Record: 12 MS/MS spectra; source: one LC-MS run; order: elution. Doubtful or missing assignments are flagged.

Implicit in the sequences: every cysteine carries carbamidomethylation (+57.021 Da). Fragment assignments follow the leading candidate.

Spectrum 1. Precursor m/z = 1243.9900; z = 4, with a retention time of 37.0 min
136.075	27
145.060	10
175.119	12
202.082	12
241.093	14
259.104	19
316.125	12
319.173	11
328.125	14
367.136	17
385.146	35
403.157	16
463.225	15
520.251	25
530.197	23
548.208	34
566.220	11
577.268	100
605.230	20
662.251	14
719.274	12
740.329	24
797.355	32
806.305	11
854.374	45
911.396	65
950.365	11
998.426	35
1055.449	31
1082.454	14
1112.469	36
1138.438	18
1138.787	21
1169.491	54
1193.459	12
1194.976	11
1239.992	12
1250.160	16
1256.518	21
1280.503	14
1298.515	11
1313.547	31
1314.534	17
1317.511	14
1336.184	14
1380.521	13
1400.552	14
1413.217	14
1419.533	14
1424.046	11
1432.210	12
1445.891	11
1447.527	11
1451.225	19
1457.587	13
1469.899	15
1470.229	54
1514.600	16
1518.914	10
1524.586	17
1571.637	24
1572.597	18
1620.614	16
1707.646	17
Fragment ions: none made
Likeliest peptide: none found

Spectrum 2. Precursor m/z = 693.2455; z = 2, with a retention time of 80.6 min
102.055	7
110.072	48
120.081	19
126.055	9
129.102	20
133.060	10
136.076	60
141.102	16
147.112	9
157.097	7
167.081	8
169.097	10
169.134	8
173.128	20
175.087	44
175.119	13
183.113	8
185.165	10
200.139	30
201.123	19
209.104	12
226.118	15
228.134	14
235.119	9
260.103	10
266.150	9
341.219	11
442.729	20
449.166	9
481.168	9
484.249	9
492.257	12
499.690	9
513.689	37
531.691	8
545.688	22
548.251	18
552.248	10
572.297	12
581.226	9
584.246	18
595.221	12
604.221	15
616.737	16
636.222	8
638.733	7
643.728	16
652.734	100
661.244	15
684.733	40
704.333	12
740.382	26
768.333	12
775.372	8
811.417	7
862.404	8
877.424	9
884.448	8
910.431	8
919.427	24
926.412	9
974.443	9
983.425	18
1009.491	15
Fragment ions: none made
Likeliest peptide: no peptide assigned

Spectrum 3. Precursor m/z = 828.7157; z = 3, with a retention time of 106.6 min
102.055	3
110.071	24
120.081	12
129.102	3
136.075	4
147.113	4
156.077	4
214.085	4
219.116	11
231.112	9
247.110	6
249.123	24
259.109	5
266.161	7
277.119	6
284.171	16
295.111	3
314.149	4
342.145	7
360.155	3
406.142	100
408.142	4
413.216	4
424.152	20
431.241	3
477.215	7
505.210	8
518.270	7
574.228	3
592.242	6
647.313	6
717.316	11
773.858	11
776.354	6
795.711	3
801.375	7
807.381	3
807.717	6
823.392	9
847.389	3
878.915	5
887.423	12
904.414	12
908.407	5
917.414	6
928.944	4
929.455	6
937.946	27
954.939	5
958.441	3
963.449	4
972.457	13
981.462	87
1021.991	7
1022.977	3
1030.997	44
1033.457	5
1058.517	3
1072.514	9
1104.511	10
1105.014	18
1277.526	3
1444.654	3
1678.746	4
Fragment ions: 406.142 b3-H2O, 981.462 y17²⁺, 1030.997 y18²⁺, 937.946 y16²⁺, 110.071 immonium H, 249.123 a2, 424.152 b3, 1105.014 y19²⁺ M+1, 284.171 y2, 972.457 y17-H2O²⁺, 120.081 immonium F, 887.423 y15²⁺, 904.414 y8, 219.116 internal-M[Oxidation]V-CO, 717.316 y12²⁺, 773.858 y13²⁺, 1104.511 y19²⁺, 1072.514 y19-CH4SO²⁺, 823.392 y14²⁺, 505.210 b4-H2O, 518.270 y4, 266.161 y2-H2O, 1021.991 y18-H2O²⁺, 277.119 b2, 647.313 y5, 776.354 y6, 247.110 internal-M[Oxidation]V, 592.242 b5-H2O, 807.717 parent-CH4SO³⁺ M+1, 259.109 b2-H2O, 878.915 y15-NH3²⁺, 1033.457 y9, 147.113 y1, 928.944 y16-H2O²⁺, 431.241 y3, 295.111 internal-FM[Oxidation], 360.155 b3-CH4SO, 807.381 parent-CH4SO³⁺, 129.102 y1-H2O, 1277.526 y11, 102.055 a1, 847.389 y7
Likeliest peptide: EFM[Oxidation]VSTQVLRDEEGAEESFHK, almost certain, 99%
Monoisotopic mass: 2483.1275 Da

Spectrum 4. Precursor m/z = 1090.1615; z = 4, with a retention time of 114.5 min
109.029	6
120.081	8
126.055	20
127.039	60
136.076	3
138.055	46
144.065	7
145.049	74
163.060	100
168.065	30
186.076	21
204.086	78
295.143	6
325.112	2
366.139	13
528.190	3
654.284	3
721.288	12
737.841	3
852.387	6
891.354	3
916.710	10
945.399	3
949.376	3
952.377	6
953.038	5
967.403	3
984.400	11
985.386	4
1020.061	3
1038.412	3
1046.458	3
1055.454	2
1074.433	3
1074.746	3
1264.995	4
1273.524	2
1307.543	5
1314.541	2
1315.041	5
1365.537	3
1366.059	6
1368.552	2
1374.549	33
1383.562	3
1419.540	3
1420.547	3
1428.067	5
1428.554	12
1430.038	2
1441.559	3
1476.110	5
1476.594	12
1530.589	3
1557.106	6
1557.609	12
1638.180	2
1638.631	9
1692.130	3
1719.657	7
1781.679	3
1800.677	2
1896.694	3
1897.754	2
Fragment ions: none made
Likeliest peptide: unknown

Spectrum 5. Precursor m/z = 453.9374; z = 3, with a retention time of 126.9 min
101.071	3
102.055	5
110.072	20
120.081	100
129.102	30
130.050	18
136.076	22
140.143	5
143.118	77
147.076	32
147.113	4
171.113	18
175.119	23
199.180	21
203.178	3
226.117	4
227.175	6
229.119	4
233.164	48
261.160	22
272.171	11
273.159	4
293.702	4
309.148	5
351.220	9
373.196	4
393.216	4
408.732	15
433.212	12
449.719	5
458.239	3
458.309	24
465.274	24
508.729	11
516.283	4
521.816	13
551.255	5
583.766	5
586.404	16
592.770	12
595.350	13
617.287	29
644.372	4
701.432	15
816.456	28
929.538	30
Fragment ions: none made
Likeliest peptide: no peptide assigned

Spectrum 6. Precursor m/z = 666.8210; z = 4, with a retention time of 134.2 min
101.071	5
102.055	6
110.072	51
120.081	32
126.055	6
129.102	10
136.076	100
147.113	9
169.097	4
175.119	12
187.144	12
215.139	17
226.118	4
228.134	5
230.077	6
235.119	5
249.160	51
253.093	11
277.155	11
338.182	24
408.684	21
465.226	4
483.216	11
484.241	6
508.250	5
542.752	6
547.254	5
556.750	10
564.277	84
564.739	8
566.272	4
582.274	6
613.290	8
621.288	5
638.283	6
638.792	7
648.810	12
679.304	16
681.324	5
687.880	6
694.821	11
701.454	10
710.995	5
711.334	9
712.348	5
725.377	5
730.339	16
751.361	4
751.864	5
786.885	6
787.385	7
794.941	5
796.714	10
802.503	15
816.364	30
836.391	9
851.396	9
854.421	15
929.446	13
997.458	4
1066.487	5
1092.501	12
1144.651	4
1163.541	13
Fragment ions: 136.076 immonium Y, 564.277 y4, 110.072 immonium H, 249.160 a2, 120.081 immonium F, 816.364 y6, 338.182 y2, 408.684 y6²⁺, 679.304 y5, 1163.541 y9, 929.446 y7, 175.119 y1, 1092.501 y8, 694.821 b12²⁺, 253.093 internal-HD, 277.155 b2, 796.714 y20³⁺, 711.334 y17³⁺ M+1, 787.385 b14²⁺ M+1, 102.055 immonium E, 786.885 b14²⁺, 582.274 y9²⁺, 621.288 b11²⁺, 547.254 y4-NH3, 751.864 b13²⁺ M+1, 710.995 y17³⁺, 712.348 y11²⁺, 997.458 y16²⁺, 751.361 b13²⁺, 465.226 y7²⁺
Likeliest peptide: LYGSLHNFGHDFLAYIHDPEYR, almost certain, 99%
Monoisotopic mass: 2663.2557 Da

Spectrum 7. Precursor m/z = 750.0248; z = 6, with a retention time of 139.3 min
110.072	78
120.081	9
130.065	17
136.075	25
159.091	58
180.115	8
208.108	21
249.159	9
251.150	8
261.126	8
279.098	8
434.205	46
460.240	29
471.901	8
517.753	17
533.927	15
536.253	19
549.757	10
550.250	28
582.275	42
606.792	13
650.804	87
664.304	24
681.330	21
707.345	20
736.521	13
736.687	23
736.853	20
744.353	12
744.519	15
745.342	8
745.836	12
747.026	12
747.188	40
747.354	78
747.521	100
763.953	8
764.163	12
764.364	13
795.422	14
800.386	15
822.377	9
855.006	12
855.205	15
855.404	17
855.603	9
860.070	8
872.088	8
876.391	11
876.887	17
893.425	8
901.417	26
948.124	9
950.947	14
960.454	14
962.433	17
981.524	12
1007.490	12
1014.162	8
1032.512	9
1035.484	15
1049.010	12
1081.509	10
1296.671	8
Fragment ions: 747.521 parent-NH3⁶⁺ M+2, 650.804 y11²⁺, 747.354 parent-NH3⁶⁺ M+1, 110.072 immonium H, 159.091 immonium W, 434.205 y11³⁺, 582.275 y10²⁺, 747.188 parent-NH3⁶⁺, 460.240 y8²⁺, 550.250 b10-NH3²⁺, 901.417 y15²⁺, 136.075 immonium Y, 664.304 b6-NH3, 681.330 b6, 208.108 b2-H2O, 707.345 y12²⁺, 876.887 b15-NH3²⁺, 962.433 b9-NH3, 517.753 y9²⁺, 533.927 y13³⁺, 800.386 y13²⁺, 950.947 y16²⁺, 606.792 b11-NH3²⁺, 1007.490 y17²⁺, 747.026 parent-H2O⁶⁺, 745.836 b13-NH3²⁺, 876.391 b15-H2O²⁺, 549.757 b10-H2O²⁺, 120.081 immonium F, 471.901 y12³⁺, 251.150 internal-HL, 745.342 b13-H2O²⁺, 261.126 internal-IM[Oxidation], 279.098 internal-YD
Likeliest peptide: QPPSRDPNSHLYDFDLTTHIM[Oxidation]LVSDWLHEDAAERYPGR, highly likely, 90%
Monoisotopic mass: 4494.1087 Da

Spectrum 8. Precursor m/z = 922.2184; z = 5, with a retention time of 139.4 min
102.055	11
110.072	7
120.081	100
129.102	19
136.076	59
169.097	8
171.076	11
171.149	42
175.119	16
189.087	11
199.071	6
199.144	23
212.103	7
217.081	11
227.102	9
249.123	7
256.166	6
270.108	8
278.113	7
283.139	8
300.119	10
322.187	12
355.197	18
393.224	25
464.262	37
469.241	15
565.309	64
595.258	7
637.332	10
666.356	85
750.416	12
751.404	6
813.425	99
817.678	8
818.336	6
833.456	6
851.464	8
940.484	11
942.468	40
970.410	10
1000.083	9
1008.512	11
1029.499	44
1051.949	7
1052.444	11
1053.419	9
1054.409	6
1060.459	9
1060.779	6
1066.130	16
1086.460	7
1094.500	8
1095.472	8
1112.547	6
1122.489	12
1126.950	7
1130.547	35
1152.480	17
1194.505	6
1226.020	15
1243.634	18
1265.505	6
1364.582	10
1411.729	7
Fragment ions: 120.081 immonium F, 813.425 y7, 666.356 y6, 565.309 y5, 136.076 immonium Y, 1029.499 y9, 171.149 a2, 942.468 y8, 464.262 y4, 1130.547 y10, 393.224 y3, 199.144 b2, 1243.634 y11, 355.197 internal-PEK, 1152.480 b20²⁺, 175.119 y1, 1066.130 b27³⁺, 1226.020 b21²⁺, 469.241 internal-NPEK, 322.187 y2, 217.081 internal-SE, 940.484 y17²⁺, 189.087 internal-TS, 1052.444 b18²⁺ M+1, 171.076 internal-TS-H2O, 102.055 immonium E, 637.332 internal-PEKNPA, 970.410 b17²⁺, 1364.582 b23²⁺, 227.102 internal-PE, 270.108 internal-GPD, 283.139 internal-NPA, 169.097 internal-PA, 1051.949 b18²⁺, 249.123 internal-FT, 212.103 internal-NP, 1411.729 y13, 278.113 internal-YN, 110.072 immonium H, 1086.460 b19-H2O²⁺, 1112.547 y10-H2O, 256.166 b3, 199.071 internal-SE-H2O
Likeliest peptide: VVGPDFM[Oxidation]EM[Oxidation]YDLHTSQGYSNFYNPEKNPALTSEFTTAAFR, almost certain, 98%
Monoisotopic mass: 4606.0733 Da

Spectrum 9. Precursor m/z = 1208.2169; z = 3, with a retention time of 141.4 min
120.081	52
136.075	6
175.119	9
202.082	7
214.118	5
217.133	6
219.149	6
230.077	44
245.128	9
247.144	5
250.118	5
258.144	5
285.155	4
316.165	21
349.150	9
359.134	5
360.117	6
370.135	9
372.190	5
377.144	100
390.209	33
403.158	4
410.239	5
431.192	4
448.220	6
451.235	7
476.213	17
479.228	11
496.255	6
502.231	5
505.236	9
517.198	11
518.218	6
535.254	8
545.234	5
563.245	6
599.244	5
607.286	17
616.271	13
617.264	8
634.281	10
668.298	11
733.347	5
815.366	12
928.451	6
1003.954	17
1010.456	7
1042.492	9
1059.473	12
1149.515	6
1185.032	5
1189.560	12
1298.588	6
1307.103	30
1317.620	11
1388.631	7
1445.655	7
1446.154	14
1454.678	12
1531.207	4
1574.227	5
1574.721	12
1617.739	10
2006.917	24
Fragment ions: 377.144 b3, 120.081 immonium F, 230.077 b2, 390.209 y3, 1307.103 y20²⁺, 316.165 internal-PFA, 476.213 b4, 607.286 internal-PFAYQ, 1003.954 y15²⁺, 1446.154 y22²⁺ M+1, 616.271 b6-H2O, 815.366 y6, 1574.721 y25²⁺ M+1, 1059.473 y16-NH3²⁺, 1189.560 y9, 1454.678 y11, 668.298 y5, 1317.620 y10, 479.228 internal-YPFA, 1617.739 y12, 634.281 b6, 1042.492 y8, 349.150 a3, 505.236 y4, 175.119 y1, 245.128 internal-PF, 1445.655 y22²⁺, 1388.631 y21²⁺, 202.082 a2, 1010.456 b9, 219.149 internal-FV-CO, 136.075 immonium Y, 1298.588 y20-NH3²⁺, 360.117 b3-NH3, 448.220 a4, 563.245 b5, 217.133 internal-PF-CO, 928.451 y7, 1149.515 y17²⁺, 733.347 b7, 545.234 b5-H2O, 372.190 internal-SAVN, 214.118 internal-VN, 1185.032 y18²⁺, 247.144 internal-FV, 359.134 b3-H2O, 258.144 internal-VSA, 1574.227 y25²⁺, 285.155 internal-AVN
Likeliest peptide: NDFVSAVNYPFAYQPYEYHQFNLFYDSQR, almost certain, 99%
Monoisotopic mass: 3621.6266 Da

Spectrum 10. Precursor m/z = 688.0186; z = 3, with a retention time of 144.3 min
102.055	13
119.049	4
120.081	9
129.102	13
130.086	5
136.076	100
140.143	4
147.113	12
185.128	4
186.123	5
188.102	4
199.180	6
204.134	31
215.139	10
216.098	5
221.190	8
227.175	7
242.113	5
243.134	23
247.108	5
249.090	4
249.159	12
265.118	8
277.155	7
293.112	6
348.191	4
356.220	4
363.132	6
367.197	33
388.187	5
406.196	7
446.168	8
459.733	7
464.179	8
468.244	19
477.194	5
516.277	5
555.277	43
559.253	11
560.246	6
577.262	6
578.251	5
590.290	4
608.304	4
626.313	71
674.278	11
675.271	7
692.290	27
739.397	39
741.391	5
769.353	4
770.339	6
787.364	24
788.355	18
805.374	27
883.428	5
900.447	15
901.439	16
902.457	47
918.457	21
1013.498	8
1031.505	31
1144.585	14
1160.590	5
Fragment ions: 136.076 immonium Y, 626.313 y6, 902.457 y8, 555.277 y5, 739.397 y7, 367.197 y3, 1031.505 y9, 204.134 y2, 692.290 b6, 805.374 b7, 787.364 b7-H2O, 243.134 internal-LE, 918.457 b8, 468.244 y4, 788.355 b7-NH3, 901.439 b8-NH3, 900.447 b8-H2O, 1144.585 y10, 129.102 y1-H2O, 102.055 immonium E, 147.113 y1, 249.159 internal-YL-CO, 559.253 b5-H2O, 674.278 b6-H2O, 215.139 internal-TI, 446.168 b4-H2O, 464.179 b4, 265.118 internal-TY, 1013.498 y9-H2O, 277.155 internal-YL, 227.175 internal-IL, 406.196 internal-LEY, 675.271 b6-NH3, 199.180 internal-IL-CO, 293.112 internal-EY, 577.262 b5, 363.132 b3, 388.187 internal-LEY-H2O, 1160.590 b10, 186.123 y2-H2O, 216.098 b2, 130.086 y1-NH3, 247.108 internal-TY-H2O, 608.304 y6-H2O, 188.102 a2, 356.220 internal-LLE, 249.090 internal-TM[Oxidation], 348.191 internal-YLA, 185.128 internal-LA
Likeliest peptide: NTM[Oxidation]TIDILLEYLASTYGK, almost certain, 99%
Monoisotopic mass: 2061.0340 Da

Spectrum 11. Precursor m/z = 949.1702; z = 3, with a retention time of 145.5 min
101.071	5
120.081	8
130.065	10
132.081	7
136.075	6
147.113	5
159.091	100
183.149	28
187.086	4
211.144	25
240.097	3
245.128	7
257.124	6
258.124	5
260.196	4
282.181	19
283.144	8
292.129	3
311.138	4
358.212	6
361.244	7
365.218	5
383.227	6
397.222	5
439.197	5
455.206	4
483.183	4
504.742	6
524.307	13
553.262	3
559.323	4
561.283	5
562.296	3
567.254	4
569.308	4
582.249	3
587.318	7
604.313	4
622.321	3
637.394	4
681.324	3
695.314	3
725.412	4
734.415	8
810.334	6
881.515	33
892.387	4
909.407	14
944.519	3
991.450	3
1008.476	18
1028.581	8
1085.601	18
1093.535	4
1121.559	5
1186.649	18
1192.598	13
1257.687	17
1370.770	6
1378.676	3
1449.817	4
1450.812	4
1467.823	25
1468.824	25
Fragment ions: 159.091 immonium W, 881.515 y7, 183.149 internal-PL-CO, 211.144 internal-PL, 1468.824 y13 M+1, 1467.823 y13, 282.181 internal-PLA, 1186.649 y10, 1085.601 y9, 1008.476 b8, 1257.687 y11, 909.407 b7, 524.307 y4, 1192.598 b10, 1028.581 y8, 734.415 y13²⁺, 120.081 immonium F, 283.144 a2, 361.244 y3, 245.128 internal-FP, 587.318 internal-PLATGF, 136.075 immonium Y, 358.212 internal-PFI, 810.334 b6, 383.227 internal-PLAT, 1370.770 y12, 257.124 internal-QQ, 101.071 immonium Q, 258.124 internal-AW, 1121.559 b9, 439.197 b3, 147.113 y1, 397.222 internal-WPL, 1450.812 y13-H2O M+1, 637.394 y5, 725.412 y13-H2O²⁺, 260.196 y2, 1449.817 y13-H2O, 892.387 b7-NH3, 567.254 b4, 311.138 b2, 991.450 b8-NH3, 695.314 b5, 622.321 internal-PFIYT, 292.129 internal-YQ, 1378.676 b11
Likeliest peptide: FYQQQDVVLAWPLATGFPFIYTLK, almost certain, 99%
Monoisotopic mass: 2844.4891 Da

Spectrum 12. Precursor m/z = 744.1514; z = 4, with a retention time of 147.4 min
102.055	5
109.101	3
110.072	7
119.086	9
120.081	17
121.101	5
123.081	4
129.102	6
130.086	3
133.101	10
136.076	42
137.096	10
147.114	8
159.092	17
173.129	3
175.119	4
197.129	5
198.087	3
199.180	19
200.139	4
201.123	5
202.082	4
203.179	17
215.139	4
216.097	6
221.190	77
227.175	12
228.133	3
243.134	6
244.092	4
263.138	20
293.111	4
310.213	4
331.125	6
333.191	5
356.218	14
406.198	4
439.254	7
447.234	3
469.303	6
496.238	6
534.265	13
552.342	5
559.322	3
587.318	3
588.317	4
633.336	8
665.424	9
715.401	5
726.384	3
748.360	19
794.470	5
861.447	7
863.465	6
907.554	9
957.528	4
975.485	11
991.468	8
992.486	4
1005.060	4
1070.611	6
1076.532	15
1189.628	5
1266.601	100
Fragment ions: 136.076 immonium Y, 199.180 a2, 748.360 y6, 159.092 immonium W, 1076.532 y9, 356.218 b3, 534.265 y4, 227.175 b2, 975.485 y8, 907.554 b8, 665.424 b6, 633.336 y5, 147.114 y1, 439.254 internal-ELPV, 861.447 y7, 331.125 internal-SNE, 129.102 y1-H2O, 469.303 b4, 1070.611 b9, 102.055 immonium E, 715.401 internal-PVLEYL, 333.191 y2, 1189.628 y10, 406.198 internal-LEY, 310.213 internal-LPV, 130.086 y1-NH3, 447.234 y3
Likeliest peptide: IIELPVLEYLSLASNELTNLDVSNWK, almost certain, 99%
Monoisotopic mass: 2972.5747 Da

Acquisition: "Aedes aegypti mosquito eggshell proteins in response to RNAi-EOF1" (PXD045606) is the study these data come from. Source organism: Aedes aegypti aegypti. The sample: material: eggshell from mature ovarian follicles; extract: 6 M guanidine hydrochloride extraction, gel band; time: 4 days after blood meal. The proteins underwent trypsin digestion. Which instrument? Q Exactive Plus.